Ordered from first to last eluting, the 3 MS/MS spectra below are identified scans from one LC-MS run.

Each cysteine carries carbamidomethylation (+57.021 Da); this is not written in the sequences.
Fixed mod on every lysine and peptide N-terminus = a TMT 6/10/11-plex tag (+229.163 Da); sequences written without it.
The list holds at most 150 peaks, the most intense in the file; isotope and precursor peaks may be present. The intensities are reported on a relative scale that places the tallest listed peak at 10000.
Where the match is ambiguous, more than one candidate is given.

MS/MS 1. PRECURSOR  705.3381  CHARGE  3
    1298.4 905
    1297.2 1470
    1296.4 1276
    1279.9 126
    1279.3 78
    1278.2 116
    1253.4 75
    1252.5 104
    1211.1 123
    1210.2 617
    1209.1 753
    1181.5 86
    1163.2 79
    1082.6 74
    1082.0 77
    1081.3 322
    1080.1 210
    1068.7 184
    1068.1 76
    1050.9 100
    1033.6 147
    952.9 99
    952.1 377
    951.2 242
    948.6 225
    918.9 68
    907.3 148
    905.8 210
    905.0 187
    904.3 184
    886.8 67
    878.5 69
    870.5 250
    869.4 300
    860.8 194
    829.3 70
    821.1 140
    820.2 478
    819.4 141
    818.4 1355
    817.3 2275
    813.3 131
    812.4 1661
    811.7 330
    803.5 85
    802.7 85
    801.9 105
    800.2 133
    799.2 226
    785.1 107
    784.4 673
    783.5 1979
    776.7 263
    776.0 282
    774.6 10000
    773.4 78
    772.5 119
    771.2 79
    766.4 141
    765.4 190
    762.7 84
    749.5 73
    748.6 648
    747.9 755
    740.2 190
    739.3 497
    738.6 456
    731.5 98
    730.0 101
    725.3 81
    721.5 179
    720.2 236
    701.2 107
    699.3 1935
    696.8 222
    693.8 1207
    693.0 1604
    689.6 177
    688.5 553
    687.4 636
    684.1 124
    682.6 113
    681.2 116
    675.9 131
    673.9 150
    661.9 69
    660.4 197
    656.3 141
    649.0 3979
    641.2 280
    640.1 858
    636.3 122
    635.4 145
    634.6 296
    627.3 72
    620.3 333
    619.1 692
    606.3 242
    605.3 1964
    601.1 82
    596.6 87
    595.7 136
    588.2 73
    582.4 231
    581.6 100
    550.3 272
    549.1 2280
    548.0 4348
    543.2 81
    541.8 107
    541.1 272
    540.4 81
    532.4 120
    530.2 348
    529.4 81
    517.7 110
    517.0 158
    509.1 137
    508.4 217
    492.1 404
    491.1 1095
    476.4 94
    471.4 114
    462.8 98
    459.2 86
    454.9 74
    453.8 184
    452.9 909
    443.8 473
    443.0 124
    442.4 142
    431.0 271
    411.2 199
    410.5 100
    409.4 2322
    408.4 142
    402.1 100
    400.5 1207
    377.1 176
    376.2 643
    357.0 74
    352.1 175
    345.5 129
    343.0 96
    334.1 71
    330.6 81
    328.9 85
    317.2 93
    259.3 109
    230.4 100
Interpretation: TQNSCMEESPTAGDK via the M+1 peak (prob. 99%)
Intensity explained: 54% | Cleavages seen: 10 of 14
Peak labels: 774.6 -> b12-H2O²⁺ | 548.0 -> y3 | 649.0 -> b9²⁺ | 409.4 -> y6²⁺ | 817.3 -> y6 | 783.5 -> b12²⁺ | 605.3 -> b8²⁺ | 818.4 -> y6 isotope | 1296.4 -> b9 | 491.1 -> y2 | 452.9 -> y7²⁺ | 640.1 -> b9-H2O²⁺ or b9-NH3²⁺ | 747.9 -> b11²⁺ | 619.1 -> y4 | 376.2 -> y1 | 820.2 -> b5 | 492.1 -> y2 isotope | 530.2 -> y3-H2O | 811.7 -> b13²⁺ | 869.4 -> b14²⁺ | 431.0 -> a2 | 951.2 -> b6 | 720.2 -> y5 | 799.2 -> y6-H2O | 1080.1 -> b7 | 377.1 -> y1 isotope | 821.1 -> b5 isotope | 800.2 -> y6-H2O isotope

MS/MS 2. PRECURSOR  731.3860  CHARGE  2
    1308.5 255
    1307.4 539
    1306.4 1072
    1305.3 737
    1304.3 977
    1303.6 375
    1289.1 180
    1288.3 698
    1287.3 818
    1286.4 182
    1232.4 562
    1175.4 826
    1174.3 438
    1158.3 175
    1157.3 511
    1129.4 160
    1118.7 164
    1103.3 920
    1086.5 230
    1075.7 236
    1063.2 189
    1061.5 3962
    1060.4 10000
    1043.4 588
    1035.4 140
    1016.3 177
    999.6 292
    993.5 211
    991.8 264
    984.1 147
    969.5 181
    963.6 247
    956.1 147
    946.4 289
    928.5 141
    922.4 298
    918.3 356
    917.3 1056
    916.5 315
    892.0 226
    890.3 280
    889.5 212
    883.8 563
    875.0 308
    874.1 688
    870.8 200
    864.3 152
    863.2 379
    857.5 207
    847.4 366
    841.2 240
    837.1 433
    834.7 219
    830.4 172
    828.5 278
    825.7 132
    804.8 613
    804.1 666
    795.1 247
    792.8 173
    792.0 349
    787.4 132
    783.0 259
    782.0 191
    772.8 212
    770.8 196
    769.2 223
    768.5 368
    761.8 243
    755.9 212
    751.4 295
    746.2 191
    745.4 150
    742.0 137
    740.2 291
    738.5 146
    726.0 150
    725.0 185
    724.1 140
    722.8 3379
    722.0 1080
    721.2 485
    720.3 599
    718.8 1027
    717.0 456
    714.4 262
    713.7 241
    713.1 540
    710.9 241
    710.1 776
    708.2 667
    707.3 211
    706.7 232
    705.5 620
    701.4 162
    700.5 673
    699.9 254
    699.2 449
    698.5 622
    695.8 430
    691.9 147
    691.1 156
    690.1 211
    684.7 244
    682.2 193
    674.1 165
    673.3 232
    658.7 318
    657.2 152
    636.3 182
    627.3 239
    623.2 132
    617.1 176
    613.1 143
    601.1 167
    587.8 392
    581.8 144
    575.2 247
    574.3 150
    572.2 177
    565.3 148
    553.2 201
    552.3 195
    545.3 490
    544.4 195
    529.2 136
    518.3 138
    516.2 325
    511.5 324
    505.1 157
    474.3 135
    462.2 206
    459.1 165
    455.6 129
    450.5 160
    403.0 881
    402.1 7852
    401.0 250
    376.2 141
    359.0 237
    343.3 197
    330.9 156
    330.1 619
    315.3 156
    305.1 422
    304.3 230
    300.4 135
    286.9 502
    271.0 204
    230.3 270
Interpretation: GN(+0.98)NSSNIWALR (prob. 95%)
Error: -0.0 ppm | Intensity explained: 41% | Cleavages seen: 8 of 10
Peak labels: 1060.4 -> y9 | 402.1 -> b2 | 1061.5 -> y9 isotope | 722.0 -> prec-H2O²⁺ | 917.3 -> b7 | 1103.3 -> b8 | 403.0 -> b2 isotope | 1175.4 -> y10 | 804.1 -> b6 | 1043.4 -> y9-NH3 | 1174.3 -> b9 | 918.3 -> b7 isotope | 516.2 -> b3 | 946.4 -> y8 | 575.2 -> a4 | 690.1 -> b5 | 271.0 -> y2-NH3

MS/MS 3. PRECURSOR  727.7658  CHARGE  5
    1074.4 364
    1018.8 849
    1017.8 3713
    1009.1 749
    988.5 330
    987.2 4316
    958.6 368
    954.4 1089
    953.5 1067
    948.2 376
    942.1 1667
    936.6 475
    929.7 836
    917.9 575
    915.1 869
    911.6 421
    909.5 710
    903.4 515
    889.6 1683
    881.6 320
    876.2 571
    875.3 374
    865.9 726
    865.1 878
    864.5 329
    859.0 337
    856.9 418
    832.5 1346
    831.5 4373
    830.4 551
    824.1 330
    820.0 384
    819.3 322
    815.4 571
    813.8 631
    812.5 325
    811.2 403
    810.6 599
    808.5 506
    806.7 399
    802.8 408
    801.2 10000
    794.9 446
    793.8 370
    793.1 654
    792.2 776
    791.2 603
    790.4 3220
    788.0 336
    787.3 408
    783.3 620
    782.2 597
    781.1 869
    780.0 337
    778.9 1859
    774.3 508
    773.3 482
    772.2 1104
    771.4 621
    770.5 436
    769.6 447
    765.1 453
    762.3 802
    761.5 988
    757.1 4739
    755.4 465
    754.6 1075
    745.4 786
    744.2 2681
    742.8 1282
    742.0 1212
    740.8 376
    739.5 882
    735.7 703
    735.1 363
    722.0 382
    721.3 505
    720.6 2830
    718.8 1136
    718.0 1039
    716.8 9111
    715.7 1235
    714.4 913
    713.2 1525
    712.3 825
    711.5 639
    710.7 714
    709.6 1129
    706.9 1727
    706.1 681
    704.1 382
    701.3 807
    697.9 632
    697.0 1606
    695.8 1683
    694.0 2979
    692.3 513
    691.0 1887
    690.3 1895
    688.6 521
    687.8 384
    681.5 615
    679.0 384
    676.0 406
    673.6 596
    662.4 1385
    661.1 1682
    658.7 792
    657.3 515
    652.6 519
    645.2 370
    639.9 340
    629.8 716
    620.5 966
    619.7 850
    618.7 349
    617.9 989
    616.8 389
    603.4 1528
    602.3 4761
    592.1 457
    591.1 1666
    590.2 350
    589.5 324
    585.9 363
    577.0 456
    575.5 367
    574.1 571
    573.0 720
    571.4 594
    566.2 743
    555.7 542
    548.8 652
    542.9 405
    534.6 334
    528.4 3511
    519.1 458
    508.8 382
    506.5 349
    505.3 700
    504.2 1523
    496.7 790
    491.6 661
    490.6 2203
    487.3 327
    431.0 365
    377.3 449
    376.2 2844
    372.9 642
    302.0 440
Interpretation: DRPSESDELQTIQEDPTAASGGLDVMASQK via the M+1 peak (prob. 99%)
Intensity explained: 22% | Cleavages seen: 8 of 29
Peak labels: 801.2 -> b12²⁺ | 831.5 -> y15²⁺ | 987.2 -> b15²⁺ | 1017.8 -> y18²⁺ | 694.0 -> b10²⁺ | 376.2 -> y1 | 504.2 -> y2 or y7²⁺ | 662.4 -> y4 | 953.5 -> y17²⁺ | 617.9 -> y10²⁺ | 865.1 -> b13²⁺ | 929.7 -> b14²⁺ | 377.3 -> y1 isotope

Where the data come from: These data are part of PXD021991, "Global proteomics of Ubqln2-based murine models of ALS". Species listed for the study: Homo sapiens and Mus musculus. Recorded for this sample: material: hippocampus; tmt channels: Ubqln2 knockout and wild type littermates mixed; method: TMT10-plex SPS-MS3, Orbitrap Fusion; fraction: 6. Digest: trypsin. Fragment ions were generated by CID. Fragments were measured at unit resolution, so match them within 0.5 m/z.